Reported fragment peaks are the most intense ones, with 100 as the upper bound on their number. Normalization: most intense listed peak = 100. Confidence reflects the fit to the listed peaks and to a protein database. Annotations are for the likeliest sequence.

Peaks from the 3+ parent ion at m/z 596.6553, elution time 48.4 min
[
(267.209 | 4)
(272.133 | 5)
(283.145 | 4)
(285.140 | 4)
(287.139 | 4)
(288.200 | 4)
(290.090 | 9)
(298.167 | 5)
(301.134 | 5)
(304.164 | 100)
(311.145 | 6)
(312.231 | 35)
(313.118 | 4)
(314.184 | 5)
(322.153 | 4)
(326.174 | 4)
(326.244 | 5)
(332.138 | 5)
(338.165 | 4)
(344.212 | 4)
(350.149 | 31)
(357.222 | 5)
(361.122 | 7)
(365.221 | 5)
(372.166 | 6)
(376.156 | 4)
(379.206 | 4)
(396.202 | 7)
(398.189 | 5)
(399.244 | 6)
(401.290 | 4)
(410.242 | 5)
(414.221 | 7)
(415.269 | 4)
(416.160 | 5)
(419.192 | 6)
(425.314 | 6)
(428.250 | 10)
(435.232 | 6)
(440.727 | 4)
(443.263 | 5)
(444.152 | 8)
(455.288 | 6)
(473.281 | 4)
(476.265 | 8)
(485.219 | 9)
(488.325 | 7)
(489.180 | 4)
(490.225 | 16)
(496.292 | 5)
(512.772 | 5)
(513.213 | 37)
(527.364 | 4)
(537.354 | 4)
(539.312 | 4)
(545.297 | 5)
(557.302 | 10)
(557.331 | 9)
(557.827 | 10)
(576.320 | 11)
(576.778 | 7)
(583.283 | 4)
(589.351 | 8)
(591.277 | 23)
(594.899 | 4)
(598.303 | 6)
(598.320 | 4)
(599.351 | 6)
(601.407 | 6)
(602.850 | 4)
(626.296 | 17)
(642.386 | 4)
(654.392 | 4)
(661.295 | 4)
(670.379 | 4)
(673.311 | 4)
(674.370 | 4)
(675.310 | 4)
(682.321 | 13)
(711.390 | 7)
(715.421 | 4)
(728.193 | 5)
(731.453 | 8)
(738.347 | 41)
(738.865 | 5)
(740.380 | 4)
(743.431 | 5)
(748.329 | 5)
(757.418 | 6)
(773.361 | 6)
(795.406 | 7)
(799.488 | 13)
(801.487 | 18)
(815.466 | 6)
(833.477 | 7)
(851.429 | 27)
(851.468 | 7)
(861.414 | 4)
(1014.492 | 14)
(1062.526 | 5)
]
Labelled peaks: 304.164 y(2) +ER; 419.192 y(3) +D; 490.225 y(4) +A; 591.277 y(5) +T; 738.347 y(6) +F; 851.429 y(7) +I; 1014.492 y(8) +Y; 682.321 y(11)^2 +PDH; 738.865 y(12)^2 +I; 795.406 y(13)^2 +I; 312.231 b(3) +VVI; 425.314 b(4) +I; 287.139 y(2)-NH3; 673.311 y(11)-H2O^2; 326.174 internal-IPD; 326.244 internal-VII; 350.149 internal-PDH; 416.160 internal-DHY; 513.213 internal-PDHY; 626.296 internal-PDHYI; 773.361 internal-PDHYIF
Likeliest peptide: VVIIPDHYIFTADER
Conf.: confident
Modifications: none | Elemental formula: C83H126N20O24 | Monoisotopic mass: 1786.9254 Da | Intensity explained: 47% | Bonds covered: 10 of 14 | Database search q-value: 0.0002 | Protein: Predicted protein (LOC123401438, F2DK00) | Position in protein: 128-142 | Neutral mass: 1786.944 Da

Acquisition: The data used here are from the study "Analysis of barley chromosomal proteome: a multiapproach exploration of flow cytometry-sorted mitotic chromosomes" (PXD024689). The sample analysed here came from Hordeum vulgare. Enzyme used for proteolysis: trypsin. The mass spectrometer was maXis.